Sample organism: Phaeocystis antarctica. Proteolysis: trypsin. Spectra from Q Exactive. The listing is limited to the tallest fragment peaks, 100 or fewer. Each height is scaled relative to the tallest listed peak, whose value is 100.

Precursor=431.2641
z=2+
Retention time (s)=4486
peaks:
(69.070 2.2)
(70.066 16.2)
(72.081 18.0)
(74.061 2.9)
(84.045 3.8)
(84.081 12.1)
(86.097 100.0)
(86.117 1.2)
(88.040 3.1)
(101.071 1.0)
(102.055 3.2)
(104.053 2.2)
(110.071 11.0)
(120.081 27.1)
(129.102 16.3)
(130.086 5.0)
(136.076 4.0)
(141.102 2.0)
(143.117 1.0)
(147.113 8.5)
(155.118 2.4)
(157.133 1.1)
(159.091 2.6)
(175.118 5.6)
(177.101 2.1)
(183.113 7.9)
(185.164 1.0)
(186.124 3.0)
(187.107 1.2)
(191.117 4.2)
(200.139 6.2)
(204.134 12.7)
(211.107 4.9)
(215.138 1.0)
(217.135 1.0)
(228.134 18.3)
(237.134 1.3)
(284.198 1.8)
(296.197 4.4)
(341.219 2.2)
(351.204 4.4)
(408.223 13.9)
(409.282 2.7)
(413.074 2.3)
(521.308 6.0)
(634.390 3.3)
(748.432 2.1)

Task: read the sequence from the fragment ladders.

At charge 2+, a precursor m/z of 431.2641 gives a neutral mass of 860.514 Da.

With water plus a proton (19.018) as the starting point, the y ladder from the C-terminus reads:
y1 147.113: +128.095 = K
y2 204.134: +57.021 = G
y3 351.204: +147.070 = F
y4 408.223: +57.019 = G
y5 521.308: +113.085 = L/I
y6 634.390: +113.082 = L/I
y7 748.432: +114.042 = N
End of the y ladder to MH+: 113.09 = L/I

Take a proton (1.007) as the start and read the b series from the N-terminus:
b2 228.134: +227.127 = a gap, perhaps A + R, or L/I + N, or Q + V
b3 341.219: +113.085 = L/I

matched_peptide = LNLLGFGK; calculated_mass = 860.512 Da. Telling L from I takes more than these masses.

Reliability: 0.99
Matched peaks: 147.11 y1 | 204.13 y2 | 351.20 y3 | 408.22 y4 | 521.31 y5 | 634.39 y6 | 748.43 y7 | 228.13 b2 | 341.22 b3 | 129.10 y1-18 | 130.09 y1-17 | 186.12 y2-18 | 187.11 y2-17 | 211.11 b2-17 | 200.14 a2 | 284.20 internal LLG | 84.08 imm. K-17 | 86.10 imm. L/I | 120.08 imm. F